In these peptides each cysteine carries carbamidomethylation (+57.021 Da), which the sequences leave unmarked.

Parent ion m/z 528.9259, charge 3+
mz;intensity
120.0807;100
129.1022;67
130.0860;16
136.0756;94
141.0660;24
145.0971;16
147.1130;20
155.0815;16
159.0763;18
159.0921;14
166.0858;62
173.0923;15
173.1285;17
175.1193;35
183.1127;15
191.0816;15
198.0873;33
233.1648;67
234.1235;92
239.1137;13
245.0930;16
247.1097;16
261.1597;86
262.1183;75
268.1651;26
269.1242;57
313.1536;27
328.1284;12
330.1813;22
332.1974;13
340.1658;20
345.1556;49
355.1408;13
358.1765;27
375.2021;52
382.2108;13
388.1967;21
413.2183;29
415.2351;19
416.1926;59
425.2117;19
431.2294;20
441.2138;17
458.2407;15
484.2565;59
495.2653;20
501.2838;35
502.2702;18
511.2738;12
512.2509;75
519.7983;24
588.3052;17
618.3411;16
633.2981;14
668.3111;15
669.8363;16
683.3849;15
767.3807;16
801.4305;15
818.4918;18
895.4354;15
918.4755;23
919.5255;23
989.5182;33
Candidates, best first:
  VM(+15.99)YWAGDKAQMLR, probability 0.99
Modified residues: oxidation on M2; Molecular formula: C70H109N19O19S2; Precursor error: -1.9 ppm; Cleavages seen: 7 of 12; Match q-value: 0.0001; Source protein: Apolipoprotein Ba (apoba, A0A8C4DSJ0); Protein positions: 703-715; Species: Dicentrarchus labrax
Matched peaks: 175.1193 = y1, 618.3411 = y5, 431.2294 = y7++, 918.4755 = y8, 989.5182 = y9, 495.2653 = y9++, 588.3052 = y10++, 669.8363 = y11++, 247.1097 = b2, 183.1127 = b2-CH4SO, 136.0756 = imm. Y, 159.0921 = imm. W

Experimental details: Origin (species): Dicentrarchus labrax. Conditions of this sample: material: blood serum. Protease: trypsin. These spectra were measured on Orbitrap Exploris 480.